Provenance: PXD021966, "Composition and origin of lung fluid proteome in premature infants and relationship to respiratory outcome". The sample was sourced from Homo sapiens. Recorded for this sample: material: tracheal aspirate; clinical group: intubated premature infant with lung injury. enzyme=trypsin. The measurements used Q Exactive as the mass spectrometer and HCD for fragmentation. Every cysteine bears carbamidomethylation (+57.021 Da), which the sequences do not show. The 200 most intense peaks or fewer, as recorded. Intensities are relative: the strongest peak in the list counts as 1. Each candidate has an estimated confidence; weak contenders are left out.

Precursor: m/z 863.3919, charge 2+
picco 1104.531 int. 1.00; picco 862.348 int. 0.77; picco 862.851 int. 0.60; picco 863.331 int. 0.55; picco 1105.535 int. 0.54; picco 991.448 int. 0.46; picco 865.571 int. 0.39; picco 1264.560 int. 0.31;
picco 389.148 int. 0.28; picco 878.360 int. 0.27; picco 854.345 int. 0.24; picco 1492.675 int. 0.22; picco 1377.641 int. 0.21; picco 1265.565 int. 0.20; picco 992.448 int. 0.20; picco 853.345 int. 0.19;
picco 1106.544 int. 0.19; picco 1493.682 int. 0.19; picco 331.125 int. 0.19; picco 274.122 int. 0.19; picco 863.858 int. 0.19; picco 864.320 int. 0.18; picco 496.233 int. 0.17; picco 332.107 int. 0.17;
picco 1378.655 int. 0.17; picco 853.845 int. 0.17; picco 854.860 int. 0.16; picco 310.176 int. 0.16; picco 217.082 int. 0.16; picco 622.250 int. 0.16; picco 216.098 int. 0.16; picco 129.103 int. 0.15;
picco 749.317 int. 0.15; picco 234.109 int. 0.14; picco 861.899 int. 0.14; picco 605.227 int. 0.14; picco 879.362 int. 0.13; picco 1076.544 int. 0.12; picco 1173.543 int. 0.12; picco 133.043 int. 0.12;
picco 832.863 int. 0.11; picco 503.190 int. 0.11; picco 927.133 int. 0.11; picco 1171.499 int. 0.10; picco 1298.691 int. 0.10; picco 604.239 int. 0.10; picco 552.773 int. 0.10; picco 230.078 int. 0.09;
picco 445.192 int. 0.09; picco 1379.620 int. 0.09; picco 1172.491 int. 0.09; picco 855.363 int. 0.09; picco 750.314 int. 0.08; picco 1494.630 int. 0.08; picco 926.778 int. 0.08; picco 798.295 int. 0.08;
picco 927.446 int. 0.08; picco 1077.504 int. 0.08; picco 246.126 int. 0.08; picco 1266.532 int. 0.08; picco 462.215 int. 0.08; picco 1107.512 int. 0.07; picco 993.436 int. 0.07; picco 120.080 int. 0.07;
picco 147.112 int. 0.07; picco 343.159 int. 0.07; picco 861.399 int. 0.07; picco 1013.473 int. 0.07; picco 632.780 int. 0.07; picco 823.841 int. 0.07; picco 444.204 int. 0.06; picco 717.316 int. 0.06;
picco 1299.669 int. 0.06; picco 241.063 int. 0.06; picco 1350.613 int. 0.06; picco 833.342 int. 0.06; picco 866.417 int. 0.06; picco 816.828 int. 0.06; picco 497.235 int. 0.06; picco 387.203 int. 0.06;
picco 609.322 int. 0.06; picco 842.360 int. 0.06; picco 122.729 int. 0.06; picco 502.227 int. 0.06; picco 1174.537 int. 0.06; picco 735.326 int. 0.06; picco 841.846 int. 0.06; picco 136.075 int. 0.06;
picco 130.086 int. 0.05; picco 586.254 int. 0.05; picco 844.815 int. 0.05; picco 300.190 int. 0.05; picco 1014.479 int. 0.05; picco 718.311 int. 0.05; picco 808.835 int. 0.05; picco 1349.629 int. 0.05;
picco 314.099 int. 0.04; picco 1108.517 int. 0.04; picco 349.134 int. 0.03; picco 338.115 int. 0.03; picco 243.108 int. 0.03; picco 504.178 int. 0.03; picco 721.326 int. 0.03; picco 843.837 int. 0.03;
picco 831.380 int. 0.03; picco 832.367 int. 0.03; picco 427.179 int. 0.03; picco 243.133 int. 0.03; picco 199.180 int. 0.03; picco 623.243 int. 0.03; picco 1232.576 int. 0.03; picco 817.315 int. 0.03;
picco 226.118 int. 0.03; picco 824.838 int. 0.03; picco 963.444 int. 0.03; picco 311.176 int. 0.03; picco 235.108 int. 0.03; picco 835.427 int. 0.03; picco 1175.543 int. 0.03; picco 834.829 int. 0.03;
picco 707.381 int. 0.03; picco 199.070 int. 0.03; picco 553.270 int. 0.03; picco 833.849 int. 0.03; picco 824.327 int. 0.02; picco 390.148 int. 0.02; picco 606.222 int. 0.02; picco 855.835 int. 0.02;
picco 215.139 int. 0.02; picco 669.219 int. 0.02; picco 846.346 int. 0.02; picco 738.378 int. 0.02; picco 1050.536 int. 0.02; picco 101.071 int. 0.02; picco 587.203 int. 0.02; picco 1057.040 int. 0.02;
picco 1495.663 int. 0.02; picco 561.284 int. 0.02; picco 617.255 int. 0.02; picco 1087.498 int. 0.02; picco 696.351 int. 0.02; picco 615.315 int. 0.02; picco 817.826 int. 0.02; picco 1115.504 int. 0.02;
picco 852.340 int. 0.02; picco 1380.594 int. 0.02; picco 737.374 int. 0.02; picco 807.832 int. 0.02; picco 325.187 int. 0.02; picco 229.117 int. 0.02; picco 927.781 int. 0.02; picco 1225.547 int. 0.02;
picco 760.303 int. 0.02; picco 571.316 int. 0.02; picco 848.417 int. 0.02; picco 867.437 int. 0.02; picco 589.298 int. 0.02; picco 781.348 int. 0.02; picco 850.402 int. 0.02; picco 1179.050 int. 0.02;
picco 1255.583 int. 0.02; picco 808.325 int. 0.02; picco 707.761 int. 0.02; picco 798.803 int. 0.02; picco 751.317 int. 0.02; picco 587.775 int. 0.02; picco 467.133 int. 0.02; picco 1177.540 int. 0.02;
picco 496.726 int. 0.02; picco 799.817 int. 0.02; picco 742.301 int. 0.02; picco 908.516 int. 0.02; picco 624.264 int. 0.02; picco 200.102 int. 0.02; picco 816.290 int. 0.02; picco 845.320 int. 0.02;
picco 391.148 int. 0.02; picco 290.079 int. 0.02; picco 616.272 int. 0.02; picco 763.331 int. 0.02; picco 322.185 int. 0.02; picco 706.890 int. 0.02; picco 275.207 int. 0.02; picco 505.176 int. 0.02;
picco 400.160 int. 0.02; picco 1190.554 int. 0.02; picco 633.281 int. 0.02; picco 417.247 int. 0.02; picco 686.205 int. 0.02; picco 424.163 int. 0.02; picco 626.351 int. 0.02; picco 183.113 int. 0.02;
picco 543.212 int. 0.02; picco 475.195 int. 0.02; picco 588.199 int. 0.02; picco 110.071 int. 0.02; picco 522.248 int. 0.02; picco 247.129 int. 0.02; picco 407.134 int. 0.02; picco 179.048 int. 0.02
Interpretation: ADRDQYELLCLDNT
ID confidence: 99%
Chemical formula: C71H112N20O28S
Calculated mass: 1724.7676 Da
Cleavages seen: 8 of 13
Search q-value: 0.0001
Protein match: Serotransferrin (TF, P02787)
Residues: 237-250
Organism: Homo sapiens
Neutral mass: 1724.769 Da
Peptide ends: one end was not made by the enzyme
Residues whose order the peaks leave open: A1-Q5, N13-T14
Peaks accounted for:
101.071: imm. Q
133.043: imm. C(cam)
136.075: imm. Y
215.139: int. EL-CO
216.098: y2-H2O
217.082: y2-NH3
229.117: int. LD
230.078: int. DN
234.109: y2
243.133: int. EL
246.126: int. LC-CO
247.129: int. LC-CO isotope
274.122: int. LC
331.125: y3-H2O
332.107: y3-NH3
343.159: int. LDN
349.134: y3
387.203: int. LLC
389.148: int. CLD
390.148: int. CLD isotope
444.204: y4-H2O
445.192: y4-NH3
462.215: y4
496.233: b8^2+
503.190: int. CLDN
552.773: b9^2+
553.270: b9^2+ isotope
586.254: b5
604.239: y5-H2O
605.227: y5-NH3
622.250: y5
624.264: b10-NH3^2+
632.780: b10^2+
633.281: b10^2+ isotope
717.316: y6-H2O
721.326: a6
735.326: y6
749.317: b6
750.314: b6 isotope
751.317: b6 2nd isotope
831.380: y7-NH3
848.417: y7
854.860: parent-NH3^2+
855.363: parent-NH3^2+ isotope
878.360: b7
879.362: b7 isotope
963.444: a8
991.448: b8
992.448: b8 isotope
1087.498: b9-NH3
1104.531: b9
1105.535: b9 isotope
1106.544: b9 2nd isotope
1264.560: b10
1265.565: b10 isotope
1377.641: b11
1378.655: b11 isotope
1492.675: b12
1493.682: b12 isotope